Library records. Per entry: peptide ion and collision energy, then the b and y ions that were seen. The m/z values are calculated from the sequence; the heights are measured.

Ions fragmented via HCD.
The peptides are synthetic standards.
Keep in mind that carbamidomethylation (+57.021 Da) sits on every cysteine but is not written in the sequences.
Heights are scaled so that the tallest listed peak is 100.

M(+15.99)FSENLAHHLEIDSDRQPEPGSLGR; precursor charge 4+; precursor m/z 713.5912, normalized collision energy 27
175.119	4	y1
295.111	22	b2
382.143	6	b3
542.237	6	b9++
548.797	8	y10++
586.331	14	y6
598.779	6	b10++
635.985	14	y17+++
649.826	14	y12++
663.301	6	b11++
681.672	16	y18+++
705.351	18	y19+++
707.339	8	y13++
743.045	8	y20+++
756.011	4	b19+++
763.882	10	y14++
781.060	10	y21+++
812.426	4	y8
824.074	20	y22+++
828.403	22	y15++
853.085	100	y23+++
884.945	18	y16++
902.107	14	y24+++
940.485	2	y9
946.409	4	b8
953.474	12	y17++
1022.004	6	y18++
1057.522	4	y19++

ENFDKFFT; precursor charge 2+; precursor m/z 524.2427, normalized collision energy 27
120.066	100	y1
244.093	32	b2
267.134	26	y2
402.700	9	y6++
542.297	21	y4
634.283	6	b5
657.324	50	y5
781.352	24	b6
804.393	44	y6
918.436	6	y7
928.420	24	b7

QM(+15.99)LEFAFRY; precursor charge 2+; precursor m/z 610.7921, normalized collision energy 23
182.081	25	y1
276.101	23	b2
338.182	26	y2
389.185	6	b3
485.251	42	y3
518.228	6	b4
520.255	14	b8++
546.763	5	y8++
556.288	82	y4
665.296	3	b5
703.356	100	y5
736.333	2	b6
832.399	50	y6
945.483	51	y7
1039.503	5	b8
1092.518	3	y8